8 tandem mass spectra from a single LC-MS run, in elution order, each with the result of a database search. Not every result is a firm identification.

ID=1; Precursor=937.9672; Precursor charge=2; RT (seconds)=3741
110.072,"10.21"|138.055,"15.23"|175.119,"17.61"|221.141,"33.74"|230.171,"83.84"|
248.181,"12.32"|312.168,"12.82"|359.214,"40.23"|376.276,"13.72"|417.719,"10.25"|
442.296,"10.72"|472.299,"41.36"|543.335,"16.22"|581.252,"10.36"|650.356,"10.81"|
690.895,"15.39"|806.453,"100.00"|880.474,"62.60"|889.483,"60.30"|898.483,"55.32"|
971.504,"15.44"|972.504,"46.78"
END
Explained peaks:
  175.119 y1
  230.171 whole tag
  312.168 y3-NH3
  359.214 b1
  472.299 b2
  543.335 b3
  806.453 y8
  889.483 y9-H3PO4
  971.504 b8-H3PO4
Proposed sequence: (tmt)-ELAGNSST(ph)PPPVSPGR
Confidence: 60%
Alternatives: (tmt)-ELAGNSS(ph)TPPPVSPGR, probability 15%; (tmt)-ELAGNS(ph)STPPPVSPGR, probability 10%
Same sequence; the site is what is uncertain.

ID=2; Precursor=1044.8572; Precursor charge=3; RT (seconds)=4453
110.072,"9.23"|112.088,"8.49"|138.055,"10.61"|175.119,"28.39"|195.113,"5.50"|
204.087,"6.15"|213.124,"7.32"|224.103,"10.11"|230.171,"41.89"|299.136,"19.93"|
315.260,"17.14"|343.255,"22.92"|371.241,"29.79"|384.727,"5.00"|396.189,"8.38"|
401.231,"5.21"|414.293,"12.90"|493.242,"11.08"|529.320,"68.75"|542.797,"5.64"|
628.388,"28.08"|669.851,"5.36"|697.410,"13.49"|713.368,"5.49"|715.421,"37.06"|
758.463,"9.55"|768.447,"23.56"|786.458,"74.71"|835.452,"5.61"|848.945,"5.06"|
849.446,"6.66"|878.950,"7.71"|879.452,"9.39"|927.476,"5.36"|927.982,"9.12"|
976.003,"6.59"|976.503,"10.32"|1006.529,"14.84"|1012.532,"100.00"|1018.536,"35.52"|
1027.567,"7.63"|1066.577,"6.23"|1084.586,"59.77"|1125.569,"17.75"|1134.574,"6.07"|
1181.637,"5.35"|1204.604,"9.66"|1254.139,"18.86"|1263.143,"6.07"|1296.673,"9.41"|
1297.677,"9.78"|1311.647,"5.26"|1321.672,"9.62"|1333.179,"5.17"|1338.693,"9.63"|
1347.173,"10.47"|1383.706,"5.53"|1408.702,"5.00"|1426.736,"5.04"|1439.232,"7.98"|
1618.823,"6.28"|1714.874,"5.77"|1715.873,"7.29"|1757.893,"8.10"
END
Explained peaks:
  110.072 imm(H)
  112.088 imm(R-NH3)
  175.119 y1
  195.113 internal PP
  230.171 whole tag
  299.136 internal PSGG
  315.260 a1
  343.255 b1
  371.241 y3
  396.189 internal PSGGP
  414.293 b2
  493.242 internal PSGGPP
  529.320 b3
  628.388 b4
  669.851 y13-H3PO4^2
  697.410 b5-H2O
  713.368 y14-H3PO4^2
  715.421 b5
  758.463 a6
  768.447 b6-H2O
  786.458 b6
  848.945 b16^2
  849.446 b16^2 iso1
  878.950 y17-H3PO4^2
  879.452 y17-H3PO4^2 iso1
  927.476 y18-H3PO4^2
  927.982 y18-H3PO4^2 iso1
  976.003 y19-H3PO4^2
  976.503 y19-H3PO4^2 iso1
  1027.567 b9
  1066.577 b10-H2O
  1084.586 b10
  1181.637 b11
  1338.693 y13-H3PO4
Proposed sequence: (tmt)-LADVSAPSGGPPPPHSPYSGPPSRGS(ph)PVR
Confidence: 65%
Alternatives: (tmt)-LADVSAPSGGPPPPHSPYSGPPS(ph)RGSPVR, probability 20%; (tmt)-LADVSAPSGGPPPPHSPYS(ph)GPPSRGSPVR, probability 10%
Same sequence; the site is what is uncertain.

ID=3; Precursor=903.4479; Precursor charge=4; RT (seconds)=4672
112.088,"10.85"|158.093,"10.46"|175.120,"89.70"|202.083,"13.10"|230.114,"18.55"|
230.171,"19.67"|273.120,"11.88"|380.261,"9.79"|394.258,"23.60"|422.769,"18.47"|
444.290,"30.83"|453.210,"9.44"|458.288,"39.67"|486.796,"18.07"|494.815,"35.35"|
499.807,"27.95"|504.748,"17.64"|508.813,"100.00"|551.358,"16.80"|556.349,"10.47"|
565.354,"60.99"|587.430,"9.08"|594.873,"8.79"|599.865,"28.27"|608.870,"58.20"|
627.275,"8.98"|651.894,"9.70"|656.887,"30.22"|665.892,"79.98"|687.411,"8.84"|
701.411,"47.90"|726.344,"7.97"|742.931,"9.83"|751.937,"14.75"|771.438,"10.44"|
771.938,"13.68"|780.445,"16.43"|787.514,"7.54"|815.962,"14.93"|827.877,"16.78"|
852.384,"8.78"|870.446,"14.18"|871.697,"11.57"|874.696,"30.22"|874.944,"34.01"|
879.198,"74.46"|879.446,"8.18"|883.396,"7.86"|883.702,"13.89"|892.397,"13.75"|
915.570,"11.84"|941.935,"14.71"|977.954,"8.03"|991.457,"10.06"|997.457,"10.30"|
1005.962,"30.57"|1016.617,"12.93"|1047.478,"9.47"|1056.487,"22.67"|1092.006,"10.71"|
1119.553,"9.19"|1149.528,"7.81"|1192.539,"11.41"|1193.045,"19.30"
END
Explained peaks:
  112.088 imm(R-NH3)
  158.093 y1-NH3
  175.120 y1
  202.083 internal SN
  230.114 internal GAT
  230.171 whole tag
  273.120 y2-NH3
  394.258 b3^2
  422.769 b4^2
  453.210 y3
  458.288 b5^2
  499.807 b6-H2O^2
  504.748 y9-H3PO4^2
  508.813 b6^2
  556.349 b7-H2O^2
  565.354 b7^2
  587.430 b1
  599.865 b8-H2O^2
  608.870 b8^2
  627.275 y5
  656.887 b9-H2O^2
  665.892 b9^2
  701.411 b10^2
  726.344 y6
  742.931 b11-H2O^2
  751.937 b11^2
  771.438 b12-H2O^2
  771.938 b12-NH3^2
  780.445 b12^2
  787.514 b3
  815.962 b13^2
  827.877 y16-H3PO4^2
  852.384 y8-H3PO4
  892.397 y17-H3PO4^2
  915.570 b5
  941.935 y18-H3PO4^2
  1005.962 y20-H3PO4^2
  1016.617 b6
  1056.487 y21-H3PO4^2
  1092.006 y22-H3PO4^2
  1192.539 y24-H3PO4^2
  1193.045 y24-H3PO4^2 iso1
Proposed sequence: (tmt)-K(tmt)AEGATLSNATGAVESTSQAGDRGS(ph)VSSYDR
Confidence: 95%
Alternatives: -

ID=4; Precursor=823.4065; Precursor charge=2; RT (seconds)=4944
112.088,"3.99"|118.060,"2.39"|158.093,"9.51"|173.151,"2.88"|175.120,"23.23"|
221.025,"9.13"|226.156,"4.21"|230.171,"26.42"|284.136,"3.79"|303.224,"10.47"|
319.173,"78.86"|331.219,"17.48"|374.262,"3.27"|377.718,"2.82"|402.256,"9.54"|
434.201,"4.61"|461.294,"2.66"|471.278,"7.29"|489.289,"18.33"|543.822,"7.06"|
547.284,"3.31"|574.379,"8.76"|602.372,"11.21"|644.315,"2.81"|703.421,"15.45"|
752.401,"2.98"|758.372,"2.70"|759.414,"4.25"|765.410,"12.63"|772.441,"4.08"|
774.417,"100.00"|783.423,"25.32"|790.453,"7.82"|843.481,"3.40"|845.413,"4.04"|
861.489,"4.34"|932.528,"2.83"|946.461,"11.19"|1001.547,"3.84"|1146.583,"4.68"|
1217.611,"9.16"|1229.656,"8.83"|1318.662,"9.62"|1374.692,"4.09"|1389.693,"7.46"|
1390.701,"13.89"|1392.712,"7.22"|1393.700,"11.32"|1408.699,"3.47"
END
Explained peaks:
  112.088 imm(R-NH3)
  158.093 y1-NH3
  175.120 y1
  230.171 whole tag
  303.224 a1
  319.173 y3
  331.219 b1
  374.262 a2
  402.256 b2
  434.201 y4
  461.294 a3
  471.278 b3-H2O
  489.289 b3
  547.284 y5
  574.379 a4
  602.372 b4
  703.421 b5
  772.441 b6-H2O
  774.417 prec-H3PO4^2
  790.453 b6
  843.481 b7-H2O
  845.413 y9-H3PO4
  861.489 b7
  932.528 b8
  946.461 y10-H3PO4
  1001.547 b9-H3PO4
  1146.583 y12-H3PO4
  1217.611 y13-H3PO4
  1229.656 b11-H3PO4
Proposed sequence: (tmt)-TASLTSAAS(ph)IDGSR
Confidence: 99%
Alternatives: -

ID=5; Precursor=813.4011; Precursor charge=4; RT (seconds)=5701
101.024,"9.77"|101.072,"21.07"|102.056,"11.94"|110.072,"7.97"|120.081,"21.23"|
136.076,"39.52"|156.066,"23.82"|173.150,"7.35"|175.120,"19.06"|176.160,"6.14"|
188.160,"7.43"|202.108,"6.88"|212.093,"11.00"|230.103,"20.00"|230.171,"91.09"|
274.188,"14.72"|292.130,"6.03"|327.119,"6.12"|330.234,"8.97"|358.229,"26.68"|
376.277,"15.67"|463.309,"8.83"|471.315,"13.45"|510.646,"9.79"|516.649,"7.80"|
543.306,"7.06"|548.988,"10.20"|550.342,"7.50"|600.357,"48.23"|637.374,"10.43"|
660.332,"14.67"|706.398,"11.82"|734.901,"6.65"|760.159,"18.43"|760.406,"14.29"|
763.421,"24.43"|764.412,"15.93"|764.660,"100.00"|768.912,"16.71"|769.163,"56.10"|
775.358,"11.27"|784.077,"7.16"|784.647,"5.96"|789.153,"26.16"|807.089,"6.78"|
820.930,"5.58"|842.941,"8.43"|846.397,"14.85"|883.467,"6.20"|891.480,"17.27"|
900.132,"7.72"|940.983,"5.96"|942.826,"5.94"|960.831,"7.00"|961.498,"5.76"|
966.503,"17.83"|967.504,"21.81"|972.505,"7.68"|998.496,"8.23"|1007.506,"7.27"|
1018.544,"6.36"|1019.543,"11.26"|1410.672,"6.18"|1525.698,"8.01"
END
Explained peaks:
  101.072 imm(Q)
  102.056 imm(E)
  120.081 imm(F)
  136.076 imm(Y)
  230.171 whole tag
  330.234 a1
  358.229 b1
  376.277 y1
  463.309 y2
  471.315 b2
  550.342 y3
  600.357 b3
  637.374 y4
  706.398 y5-H3PO4
  763.421 b4
  891.480 b5
  1019.543 b6
  1410.672 b9
  1525.698 b10
Proposed sequence: (tmt)-QLEYQQFEDDK(tmt)LS(ph)QRS(ph)SSSK(tmt)
Confidence: 90%
Alternatives: (tmt)-QLEYQQFEDDK(tmt)LS(ph)QRSS(ph)SSK(tmt), probability 5%
Same sequence; the site is what is uncertain.

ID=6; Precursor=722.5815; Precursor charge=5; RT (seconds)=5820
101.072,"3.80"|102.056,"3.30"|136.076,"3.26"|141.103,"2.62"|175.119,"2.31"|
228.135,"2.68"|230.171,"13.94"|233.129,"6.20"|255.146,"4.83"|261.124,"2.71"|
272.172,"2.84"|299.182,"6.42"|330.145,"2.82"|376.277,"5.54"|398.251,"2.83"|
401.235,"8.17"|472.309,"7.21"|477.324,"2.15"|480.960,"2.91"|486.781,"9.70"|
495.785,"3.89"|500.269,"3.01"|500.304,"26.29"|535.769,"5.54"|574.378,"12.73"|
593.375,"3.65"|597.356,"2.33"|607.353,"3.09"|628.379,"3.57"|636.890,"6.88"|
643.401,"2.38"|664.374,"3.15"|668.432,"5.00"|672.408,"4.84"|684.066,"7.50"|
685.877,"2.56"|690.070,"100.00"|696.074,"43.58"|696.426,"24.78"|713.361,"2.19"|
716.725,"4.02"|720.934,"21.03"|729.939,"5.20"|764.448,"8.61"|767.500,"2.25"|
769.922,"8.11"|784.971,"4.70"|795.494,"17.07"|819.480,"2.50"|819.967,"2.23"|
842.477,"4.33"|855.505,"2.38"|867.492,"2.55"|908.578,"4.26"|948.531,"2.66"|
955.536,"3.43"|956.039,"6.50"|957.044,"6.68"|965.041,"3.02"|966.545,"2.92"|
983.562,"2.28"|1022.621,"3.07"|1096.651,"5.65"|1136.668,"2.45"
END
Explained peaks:
  101.072 imm(Q)
  102.056 imm(E)
  136.076 imm(Y)
  230.171 whole tag
  376.277 y1
  401.235 b2
  472.309 a3
  477.324 y2
  500.304 b3
  574.378 y3
  593.375 y7-H3PO4^2
  597.356 b4
  636.890 y8-H3PO4^2
  643.401 y4-H3PO4
  668.432 a5
  672.408 y9-H3PO4^2
  685.877 y8^2
  696.426 b5
  720.934 y10-H3PO4^2
  764.448 y11-H3PO4^2
  767.500 a6
  769.922 y10^2
  795.494 b6
  908.578 b7
  1022.621 b8
  1136.668 b9
Proposed sequence: (tmt)-GNVPVVLNNPYSENEQSPASGK(tmt)QS(ph)PTK(tmt)
Confidence: 95%
Alternatives: -

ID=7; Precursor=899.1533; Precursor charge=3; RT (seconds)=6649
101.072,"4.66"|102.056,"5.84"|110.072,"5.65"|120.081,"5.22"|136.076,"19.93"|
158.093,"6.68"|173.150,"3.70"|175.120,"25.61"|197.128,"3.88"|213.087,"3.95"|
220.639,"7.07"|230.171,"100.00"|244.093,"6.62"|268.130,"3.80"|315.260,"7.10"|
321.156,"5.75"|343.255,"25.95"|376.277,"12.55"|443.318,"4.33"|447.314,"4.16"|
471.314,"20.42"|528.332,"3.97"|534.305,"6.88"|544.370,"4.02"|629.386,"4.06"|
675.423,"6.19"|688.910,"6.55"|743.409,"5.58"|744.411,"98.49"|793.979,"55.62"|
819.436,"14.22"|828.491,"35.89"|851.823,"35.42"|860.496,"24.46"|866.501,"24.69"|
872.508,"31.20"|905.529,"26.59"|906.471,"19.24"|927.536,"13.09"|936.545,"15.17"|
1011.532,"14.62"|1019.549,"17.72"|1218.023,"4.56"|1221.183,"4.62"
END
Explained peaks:
  101.072 imm(Q)
  136.076 imm(Y)
  158.093 y1-NH3
  175.120 y1
  197.128 internal PV
  213.087 internal DP
  230.171 whole tag
  315.260 a1
  321.156 y2-NH3
  343.255 b1
  443.318 a2
  471.314 b2
  534.305 y4
  544.370 a3
  629.386 b4
  688.910 y10^2
  744.411 b5
  793.979 y12^2
  819.436 y7
  828.491 y13-H3PO4^2
  866.501 prec-H3PO4^3
  906.471 y8
  927.536 y15-H3PO4^2
  1011.532 b8-H3PO4
  1019.549 y9
Proposed sequence: (tmt)-LQTGDPTS(ph)PIK(tmt)LSPTSPVYR
Confidence: 95%
Alternatives: -

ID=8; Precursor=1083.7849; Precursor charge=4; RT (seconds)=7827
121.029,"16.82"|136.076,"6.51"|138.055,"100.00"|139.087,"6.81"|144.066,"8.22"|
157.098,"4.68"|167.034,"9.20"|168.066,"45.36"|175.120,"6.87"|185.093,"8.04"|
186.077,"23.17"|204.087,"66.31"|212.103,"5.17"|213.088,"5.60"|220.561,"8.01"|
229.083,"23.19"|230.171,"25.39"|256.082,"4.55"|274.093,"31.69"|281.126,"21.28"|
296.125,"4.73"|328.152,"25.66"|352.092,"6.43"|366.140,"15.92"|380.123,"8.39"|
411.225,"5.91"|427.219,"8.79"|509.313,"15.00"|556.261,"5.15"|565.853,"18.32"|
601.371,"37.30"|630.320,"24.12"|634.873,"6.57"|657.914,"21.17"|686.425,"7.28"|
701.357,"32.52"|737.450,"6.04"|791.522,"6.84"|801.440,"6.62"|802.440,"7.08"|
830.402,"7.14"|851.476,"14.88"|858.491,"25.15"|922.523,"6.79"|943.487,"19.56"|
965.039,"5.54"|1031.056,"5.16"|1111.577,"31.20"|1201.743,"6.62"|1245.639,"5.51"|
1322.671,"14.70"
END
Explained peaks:
  175.120 y1
  230.171 whole tag
  352.092 internal PSS(ph)
  411.225 internal PELA
  509.313 b5^2
  565.853 b6^2
  601.371 b7^2
  630.320 y5
  657.914 b8^2
  686.425 b9^2
  701.357 y6
  791.522 b3
  830.402 y7
  858.491 b12^2
  922.523 b14^2
  943.487 y8
  1111.577 y10
  1201.743 b7
  1322.671 y12
Proposed sequence: (tmt)-K(tmt)GFPELALGTQDAGSEGAADDVAPSS(ph)PNPALEAPTQER
Confidence: 65%
Alternatives: (tmt)-K(tmt)GFPELALGTQDAGSEGAADDVAPS(ph)SPNPALEAPTQER, probability 15%; (tmt)-K(tmt)GFPELALGTQDAGS(ph)EGAADDVAPSSPNPALEAPTQER, probability 10%
Same sequence; the site is what is uncertain.

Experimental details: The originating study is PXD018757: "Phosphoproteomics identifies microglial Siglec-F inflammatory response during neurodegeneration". Sample source (organism): Mus musculus. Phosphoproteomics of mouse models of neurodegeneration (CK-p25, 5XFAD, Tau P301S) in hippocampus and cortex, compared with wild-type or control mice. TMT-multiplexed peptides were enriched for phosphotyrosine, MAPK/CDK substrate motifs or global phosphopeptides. The peptides come from proteins digested with trypsin. The fragments were produced by HCD.